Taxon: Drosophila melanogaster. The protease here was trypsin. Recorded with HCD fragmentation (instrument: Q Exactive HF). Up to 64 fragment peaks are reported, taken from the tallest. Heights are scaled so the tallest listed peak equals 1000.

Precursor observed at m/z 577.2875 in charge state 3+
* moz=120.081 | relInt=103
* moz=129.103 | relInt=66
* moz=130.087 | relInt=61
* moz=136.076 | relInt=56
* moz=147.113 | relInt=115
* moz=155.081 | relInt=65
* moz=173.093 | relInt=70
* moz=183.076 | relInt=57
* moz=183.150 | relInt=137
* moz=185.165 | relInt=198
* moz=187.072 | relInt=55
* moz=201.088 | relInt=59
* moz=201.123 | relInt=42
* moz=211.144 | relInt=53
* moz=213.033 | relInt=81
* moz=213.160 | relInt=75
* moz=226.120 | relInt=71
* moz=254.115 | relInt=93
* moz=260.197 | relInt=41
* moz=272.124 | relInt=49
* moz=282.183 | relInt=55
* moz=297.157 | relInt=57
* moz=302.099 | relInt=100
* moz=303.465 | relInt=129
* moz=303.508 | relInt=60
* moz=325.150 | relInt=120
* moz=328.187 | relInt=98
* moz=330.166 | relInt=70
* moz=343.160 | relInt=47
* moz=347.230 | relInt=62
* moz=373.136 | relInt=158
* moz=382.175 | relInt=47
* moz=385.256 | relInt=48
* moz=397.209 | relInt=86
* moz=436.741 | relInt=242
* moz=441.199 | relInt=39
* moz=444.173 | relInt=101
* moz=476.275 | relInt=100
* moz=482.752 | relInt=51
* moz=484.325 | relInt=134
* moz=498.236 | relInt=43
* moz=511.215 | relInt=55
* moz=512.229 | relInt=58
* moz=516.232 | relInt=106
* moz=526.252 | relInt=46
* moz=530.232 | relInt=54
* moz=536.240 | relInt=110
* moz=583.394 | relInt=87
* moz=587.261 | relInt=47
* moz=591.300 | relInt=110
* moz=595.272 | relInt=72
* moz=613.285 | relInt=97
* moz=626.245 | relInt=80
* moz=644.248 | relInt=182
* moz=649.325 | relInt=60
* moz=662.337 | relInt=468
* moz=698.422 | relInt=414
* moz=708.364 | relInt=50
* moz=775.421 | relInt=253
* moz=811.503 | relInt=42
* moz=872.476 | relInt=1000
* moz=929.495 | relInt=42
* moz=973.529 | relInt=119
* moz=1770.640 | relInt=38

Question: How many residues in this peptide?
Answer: Number of residues: 17.

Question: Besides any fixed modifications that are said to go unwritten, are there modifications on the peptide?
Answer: No, there is none to report.

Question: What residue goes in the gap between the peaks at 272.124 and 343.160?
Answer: The residue mass of alanine (A) is 71.037, which matches the gap of 71.036.

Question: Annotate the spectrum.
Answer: y1-H2O 129.10, y1-NH3 130.09, y1 147.11, a2 173.09, b2-H2O 183.08, internal PL-CO 183.15, internal GE 187.07, b2 201.09, internal SI 201.12, internal PL 211.14, b3-H2O 254.12, y2 260.20, b3 272.12, internal PLA 282.18, internal GED 302.10, b4-H2O 325.15, internal DIT 330.17, b4 343.16, y3 347.23, internal AGED 373.14, b5-H2O 382.18, internal PLAD 397.21, y8^2 436.74, y4 476.28, b6-H2O 511.22, internal PLADE 526.25, y5 591.30, internal PLADES 613.29, b7-H2O 626.25, b7 644.25, y6 662.34, y7 775.42, y8 872.48, y9 973.53

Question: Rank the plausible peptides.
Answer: {"EAAAGEDITPLADESIK": "99%"}

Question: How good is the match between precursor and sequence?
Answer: We calculate m/z 577.2879, so the error is -0.6 ppm.

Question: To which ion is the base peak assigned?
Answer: The m/z 872.476 peak is y8, meaning the last 8 residues (PLADESIK), charge 1+.

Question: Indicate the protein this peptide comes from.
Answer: A-kinase anchor protein 200 (Akap200, Q9VLL3), residues 103 to 119.

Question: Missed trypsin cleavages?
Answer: Zero missed sites.